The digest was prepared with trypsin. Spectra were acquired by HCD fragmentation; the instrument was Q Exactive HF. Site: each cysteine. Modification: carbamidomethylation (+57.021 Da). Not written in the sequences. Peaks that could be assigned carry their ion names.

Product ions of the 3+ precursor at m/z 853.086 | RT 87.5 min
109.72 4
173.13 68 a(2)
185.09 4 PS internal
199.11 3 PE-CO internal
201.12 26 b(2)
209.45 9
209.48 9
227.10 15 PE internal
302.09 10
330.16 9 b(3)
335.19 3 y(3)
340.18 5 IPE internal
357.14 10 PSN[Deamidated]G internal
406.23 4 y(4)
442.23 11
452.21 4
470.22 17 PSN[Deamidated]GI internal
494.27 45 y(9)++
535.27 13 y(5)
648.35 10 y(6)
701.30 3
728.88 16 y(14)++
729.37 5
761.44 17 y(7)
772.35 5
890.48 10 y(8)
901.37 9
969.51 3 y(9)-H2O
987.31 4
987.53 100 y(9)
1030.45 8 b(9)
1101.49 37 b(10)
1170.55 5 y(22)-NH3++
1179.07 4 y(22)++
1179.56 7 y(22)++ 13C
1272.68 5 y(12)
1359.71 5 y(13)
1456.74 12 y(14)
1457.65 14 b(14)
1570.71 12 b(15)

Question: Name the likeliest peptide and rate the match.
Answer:
- SIEANQSHYAPSN[Deamidated]GIPELLEATSK, probability 0.95

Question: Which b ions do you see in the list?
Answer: b2, b3, b9, b10, b14 and b15.

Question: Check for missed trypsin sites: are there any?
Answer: Missed sites: 0.

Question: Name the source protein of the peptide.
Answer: Aminotransferase (BSQ49_02385, A0A3Q8CLB4, Liquorilactobacillus hordei), residues 56 to 79.